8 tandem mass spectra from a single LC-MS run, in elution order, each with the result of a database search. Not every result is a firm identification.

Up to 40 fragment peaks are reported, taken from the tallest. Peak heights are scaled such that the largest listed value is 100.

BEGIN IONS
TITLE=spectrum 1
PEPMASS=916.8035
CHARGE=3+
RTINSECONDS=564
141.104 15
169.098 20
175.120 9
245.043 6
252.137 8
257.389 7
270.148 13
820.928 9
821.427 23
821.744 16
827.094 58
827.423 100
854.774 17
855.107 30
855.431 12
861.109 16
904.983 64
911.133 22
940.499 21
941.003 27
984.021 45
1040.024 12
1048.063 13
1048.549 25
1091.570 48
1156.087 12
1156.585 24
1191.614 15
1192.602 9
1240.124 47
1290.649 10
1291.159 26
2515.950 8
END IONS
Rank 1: APTPAESQSAPAPAAAQHTPAPAARPER (90%)
Molecular formula: C117H186N38O39
Precursor mass error: +5.4 ppm
Cleavages seen: 11 of 27
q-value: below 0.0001
Source protein: Flagellar biosynthesis protein FlhF (DEACI_0254, A0A8S0WHW0)
Measured neutral mass: 2747.389 Da
Assigned peaks:
y25+++ iso1 827.423
y18++ 904.983
y25+++ 827.094
y22++ 1091.570
y25++ 1240.124
y20++ 984.021
y19++ iso1 941.003
y26++ iso1 1291.159
y10-NH3+ 1048.549
y23++ iso1 1156.585
precursor-NH3+++ 911.133
y19++ 940.499
b2+ 169.098
y24++ 1191.614
a2+ 141.104
b3+ 270.148
y21++ 1048.063
y23++ 1156.087
y26++ 1290.649
y1+ 175.120
y16++ 820.928
b3-H2O+ 252.137

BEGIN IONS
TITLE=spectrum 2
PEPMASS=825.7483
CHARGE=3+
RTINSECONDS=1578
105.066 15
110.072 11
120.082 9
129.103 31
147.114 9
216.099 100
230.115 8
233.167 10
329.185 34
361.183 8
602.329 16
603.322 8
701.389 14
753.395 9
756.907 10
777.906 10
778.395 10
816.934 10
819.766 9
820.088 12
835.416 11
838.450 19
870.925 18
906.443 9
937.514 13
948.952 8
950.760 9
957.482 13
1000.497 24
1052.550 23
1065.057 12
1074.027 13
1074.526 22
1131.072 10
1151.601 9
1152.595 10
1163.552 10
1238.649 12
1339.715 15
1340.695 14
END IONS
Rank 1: SQIFSTAADSQTSVDVHVLQGER (99%)
Molecular formula: C104H167N31O39
Precursor mass error: +7.8 ppm
Cleavages seen: 16 of 22
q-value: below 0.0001
Source protein: Chaperone protein DnaK (dnaK, A0A8S0WDN3)
Measured neutral mass: 2474.223 Da
Assigned peaks:
b2+ 216.099
b3+ 329.185
y19++ 1000.497
y9+ 1052.550
y20++ iso1 1074.526
y7+ 838.450
y16++ 870.925
y5+ 602.329
y12+ 1339.715
y6+ 701.389
y20++ 1074.027
y8+ 937.514
y11+ 1238.649
y15++ 835.416
immonium H 110.072
y10+ iso1 1152.595
y14++ 777.906
y10+ 1151.601
y17++ 906.443
immonium F 120.082
y3+ 361.183
QT internal 230.115

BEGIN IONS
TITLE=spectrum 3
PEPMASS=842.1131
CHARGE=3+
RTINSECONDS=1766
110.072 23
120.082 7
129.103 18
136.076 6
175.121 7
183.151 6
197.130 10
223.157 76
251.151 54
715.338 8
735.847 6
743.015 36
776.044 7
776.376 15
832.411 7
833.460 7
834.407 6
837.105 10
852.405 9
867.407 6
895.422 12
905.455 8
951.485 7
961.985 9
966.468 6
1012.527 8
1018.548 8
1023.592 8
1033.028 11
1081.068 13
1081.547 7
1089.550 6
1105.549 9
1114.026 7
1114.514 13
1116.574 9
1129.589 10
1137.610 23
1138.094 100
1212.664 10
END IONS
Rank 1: HIPIYLTEDMVGHKLGEFAPTR (60%)
Measured neutral mass: 2523.317 Da
Assigned peaks:
a2+ 223.157
b2+ 251.151
y10-H2O+ 1137.610
immonium H 110.072
y11+ 1212.664
b20-NH3++ 1116.574
y9+ 1018.548
y1+ 175.121
immonium F 120.082
immonium Y 136.076

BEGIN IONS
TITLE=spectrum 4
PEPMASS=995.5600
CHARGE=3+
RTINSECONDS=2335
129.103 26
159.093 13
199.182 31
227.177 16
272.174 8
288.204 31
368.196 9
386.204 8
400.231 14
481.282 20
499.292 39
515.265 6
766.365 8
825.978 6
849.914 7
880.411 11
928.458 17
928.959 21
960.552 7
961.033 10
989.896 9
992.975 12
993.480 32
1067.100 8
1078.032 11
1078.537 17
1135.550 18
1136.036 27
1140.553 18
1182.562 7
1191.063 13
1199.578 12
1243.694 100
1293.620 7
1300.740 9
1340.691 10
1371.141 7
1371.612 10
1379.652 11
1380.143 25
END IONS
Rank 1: EQKIPAADLVPGDIVLLEAGDRIPADLR (60%)
Measured neutral mass: 2983.658 Da
Assigned peaks:
y24++ 1243.694
b4+ 499.292
y2+ 288.204
b4-H2O+ 481.282
b26-NH3++ 1340.691
b3-H2O+ 368.196
precursor-NH3+++ 989.896
b3+ 386.204
y15++ 825.978

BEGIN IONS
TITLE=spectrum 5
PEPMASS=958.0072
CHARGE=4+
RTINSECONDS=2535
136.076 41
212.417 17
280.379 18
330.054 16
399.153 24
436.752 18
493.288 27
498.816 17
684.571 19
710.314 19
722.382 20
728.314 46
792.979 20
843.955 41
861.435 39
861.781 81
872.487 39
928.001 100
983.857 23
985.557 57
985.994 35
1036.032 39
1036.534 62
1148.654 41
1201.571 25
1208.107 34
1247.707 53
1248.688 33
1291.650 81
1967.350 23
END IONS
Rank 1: KGSITSVQAIYVPADDLTDPAPATAFSHLDATTVLSR (60%)
Measured neutral mass: 3828.000 Da
Assigned peaks:
y18++ 928.001
y25++ 1291.650
b20++ 1036.534
b10+ 985.557
b12+ 1247.707
b11+ 1148.654
immonium Y 136.076
y16++ 843.955
y20++ 1036.032
y25+++ 861.435
b9+ 872.487
b10++ 493.288
PADD internal 399.153
b9++ 436.752

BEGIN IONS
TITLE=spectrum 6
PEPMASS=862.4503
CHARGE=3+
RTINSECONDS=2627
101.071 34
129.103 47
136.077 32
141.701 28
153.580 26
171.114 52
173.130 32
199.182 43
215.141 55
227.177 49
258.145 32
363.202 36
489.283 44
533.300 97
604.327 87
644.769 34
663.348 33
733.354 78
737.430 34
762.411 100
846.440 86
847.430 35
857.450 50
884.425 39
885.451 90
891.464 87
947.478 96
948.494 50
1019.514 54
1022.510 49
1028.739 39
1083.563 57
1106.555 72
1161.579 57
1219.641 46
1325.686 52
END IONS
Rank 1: EILDSRGNPTIEVDVTLEDGSLGR (90%)
Molecular formula: C108H181N31O42
Precursor mass error: +12.0 ppm
Cleavages seen: 8 of 23
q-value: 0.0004
Source protein: Enolase (eno, A0A8S0W6A8)
Measured neutral mass: 2584.329 Da
Assigned peaks:
y9+ 947.478
b8+ 885.451
y8+ 846.440
y7+ 733.354
y21-H2O++ 1106.555
y11+ 1161.579
b10+ 1083.563
a2+ 215.141
b12+ 1325.686
y23-H2O++ 1219.641
y5+ 489.283
b12++ 663.348
GSL internal 258.145

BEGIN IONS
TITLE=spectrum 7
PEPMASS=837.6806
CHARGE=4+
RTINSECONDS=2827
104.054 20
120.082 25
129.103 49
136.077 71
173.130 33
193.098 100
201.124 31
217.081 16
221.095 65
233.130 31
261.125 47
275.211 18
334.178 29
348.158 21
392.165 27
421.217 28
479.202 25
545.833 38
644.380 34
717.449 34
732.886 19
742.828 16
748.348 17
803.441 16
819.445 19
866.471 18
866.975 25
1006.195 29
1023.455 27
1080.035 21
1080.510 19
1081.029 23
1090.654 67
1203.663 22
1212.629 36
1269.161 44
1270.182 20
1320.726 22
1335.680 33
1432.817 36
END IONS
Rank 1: GYISPYMITDTDKMEAVLNDPYILITDKK (90%)
Molecular formula: C151H239N33O48S2
Precursor mass error: +6.5 ppm
Cleavages seen: 8 of 28
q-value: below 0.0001
Source protein: Chaperonin GroEL (groEL, A0A8S0XW11)
Measured neutral mass: 3346.693 Da
Assigned peaks:
a2+ 193.098
immonium Y 136.077
y9+ 1090.654
b2+ 221.095
y1-H2O+ 129.103
y9++ 545.833
y12+ 1432.817
y6+ 717.449
b3+ 334.178
b4+ 421.217
PYM internal 392.165
y15++ iso1 866.975
SPYM internal 479.202
SPY internal 348.158
immonium M 104.054
y15++ 866.471
y2+ 275.211

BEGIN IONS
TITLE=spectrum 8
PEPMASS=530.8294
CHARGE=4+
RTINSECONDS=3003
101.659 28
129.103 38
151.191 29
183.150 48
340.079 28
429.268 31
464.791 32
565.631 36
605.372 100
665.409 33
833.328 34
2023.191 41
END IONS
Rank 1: KVSAIADILPILEKVVQAGR (60%)
Measured neutral mass: 2119.288 Da
Assigned peaks:
y11++ 605.372

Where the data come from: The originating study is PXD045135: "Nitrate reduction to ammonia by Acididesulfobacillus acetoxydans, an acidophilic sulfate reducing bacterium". The sample originates from Acididesulfobacillus acetoxydans. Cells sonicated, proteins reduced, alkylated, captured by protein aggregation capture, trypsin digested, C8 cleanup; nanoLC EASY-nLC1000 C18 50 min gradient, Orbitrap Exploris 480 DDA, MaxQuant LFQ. The sample: strain: DSM 29876; material: cells; medium: anoxic basal medium with glycerol and yeast extract; time: mid-exponential phase; treatment: nitrate as electron acceptor (20 mM nitrate). Digest: trypsin. Which instrument and fragmentation? Orbitrap Exploris 480 and HCD.